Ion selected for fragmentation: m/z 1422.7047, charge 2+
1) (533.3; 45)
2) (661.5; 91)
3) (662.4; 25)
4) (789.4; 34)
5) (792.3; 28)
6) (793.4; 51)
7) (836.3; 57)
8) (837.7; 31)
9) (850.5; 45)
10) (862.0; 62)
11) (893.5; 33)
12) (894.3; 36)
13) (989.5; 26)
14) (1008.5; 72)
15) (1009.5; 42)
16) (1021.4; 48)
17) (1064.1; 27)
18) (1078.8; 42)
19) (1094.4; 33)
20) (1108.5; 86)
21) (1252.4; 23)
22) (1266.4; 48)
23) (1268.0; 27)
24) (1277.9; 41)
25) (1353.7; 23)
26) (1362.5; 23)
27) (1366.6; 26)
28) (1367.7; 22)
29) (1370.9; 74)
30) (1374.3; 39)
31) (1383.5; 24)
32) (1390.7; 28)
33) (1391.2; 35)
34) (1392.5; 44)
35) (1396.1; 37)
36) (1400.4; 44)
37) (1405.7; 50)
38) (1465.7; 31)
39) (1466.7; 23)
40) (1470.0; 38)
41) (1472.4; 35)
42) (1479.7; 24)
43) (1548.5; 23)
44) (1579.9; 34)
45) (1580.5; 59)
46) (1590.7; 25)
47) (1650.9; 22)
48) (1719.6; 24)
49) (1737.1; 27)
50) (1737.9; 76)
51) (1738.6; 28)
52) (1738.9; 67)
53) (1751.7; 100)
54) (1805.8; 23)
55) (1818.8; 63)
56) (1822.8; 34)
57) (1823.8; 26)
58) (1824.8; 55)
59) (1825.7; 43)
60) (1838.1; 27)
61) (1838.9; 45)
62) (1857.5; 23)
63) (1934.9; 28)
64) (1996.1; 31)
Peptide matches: none found

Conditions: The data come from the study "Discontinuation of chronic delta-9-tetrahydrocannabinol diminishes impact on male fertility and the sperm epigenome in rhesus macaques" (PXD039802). The sample comes from Macaca mulatta. Recorded for this sample: run type: fraction series; material: seminal fluid; mixed conditions: pre-THC, moderate THC, heavy THC and post-discontinuation samples plus pooled reference. The digesting enzyme was trypsin. Acquired on Orbitrap Fusion. Expect fragment mass errors of up to 0.5 m/z.